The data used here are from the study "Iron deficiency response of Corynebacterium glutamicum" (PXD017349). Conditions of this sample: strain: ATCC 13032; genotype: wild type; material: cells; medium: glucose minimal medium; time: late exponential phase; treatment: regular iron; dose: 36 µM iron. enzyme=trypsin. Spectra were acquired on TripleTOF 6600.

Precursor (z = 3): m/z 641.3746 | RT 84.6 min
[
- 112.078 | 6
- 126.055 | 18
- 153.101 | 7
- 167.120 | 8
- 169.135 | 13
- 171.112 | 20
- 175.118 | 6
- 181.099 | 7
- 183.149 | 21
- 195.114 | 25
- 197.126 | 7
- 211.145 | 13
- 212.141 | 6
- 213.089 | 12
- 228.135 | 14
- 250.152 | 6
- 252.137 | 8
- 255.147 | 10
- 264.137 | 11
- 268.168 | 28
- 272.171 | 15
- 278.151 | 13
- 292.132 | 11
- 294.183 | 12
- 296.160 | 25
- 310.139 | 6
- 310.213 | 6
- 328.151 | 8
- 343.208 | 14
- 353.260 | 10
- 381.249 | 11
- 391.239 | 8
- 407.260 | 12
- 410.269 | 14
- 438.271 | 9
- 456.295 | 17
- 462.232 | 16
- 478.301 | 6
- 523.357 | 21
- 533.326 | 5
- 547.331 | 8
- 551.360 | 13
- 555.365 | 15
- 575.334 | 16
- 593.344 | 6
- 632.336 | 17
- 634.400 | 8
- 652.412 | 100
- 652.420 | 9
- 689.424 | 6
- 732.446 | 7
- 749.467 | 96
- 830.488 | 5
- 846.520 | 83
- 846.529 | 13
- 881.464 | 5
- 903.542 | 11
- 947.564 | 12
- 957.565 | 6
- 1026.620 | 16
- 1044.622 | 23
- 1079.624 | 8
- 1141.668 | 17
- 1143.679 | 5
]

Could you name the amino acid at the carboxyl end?
R = arginine.

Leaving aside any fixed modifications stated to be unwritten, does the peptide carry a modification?
Yes. To be listed: acetylation on the N-terminus.

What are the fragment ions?
| m/z | ion |
|---|---|
| 175.118 | y1 +R |
| 272.171 | y2 +P |
| 343.208 | y3 +A |
| 456.295 | y4 +L |
| 555.365 | y5 +V |
| 652.412 | y6 +P |
| 749.467 | y7 +P |
| 846.520 | y8 +P |
| 947.564 | y9 +T |
| 1044.622 | y10 +P |
| 1141.668 | y11 +P |
| 328.151 | b3 +[Acetyl]-STP |
| 255.147 | y2-NH3 |
| 732.446 | y7-NH3 |
| 1026.620 | y10-H2O |
| 213.089 | b2-H2O |
| 310.139 | b3-H2O |
| 171.112 | int IG |
| 183.149 | int PI-CO |
| 195.114 | int PP |
| 211.145 | int PI |
| 228.135 | int GLG |
| 268.168 | int PIG |
| 278.151 | int PPT-H2O |
| 294.183 | int PPV |
| 296.160 | int PPT |
| 310.213 | int PVL |
| 381.249 | int PIGL |
| 438.271 | int PIGLG |
| 478.301 | int PPVLA |

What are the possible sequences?
#1 [Acetyl]-STPIGLGLPPTPPPVLAPR (prob. 0.99)

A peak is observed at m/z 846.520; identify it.
Peak m/z 846.520 -> y8: the last 8 residues (PPPVLAPR), charge 1+.

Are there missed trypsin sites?
No site was missed.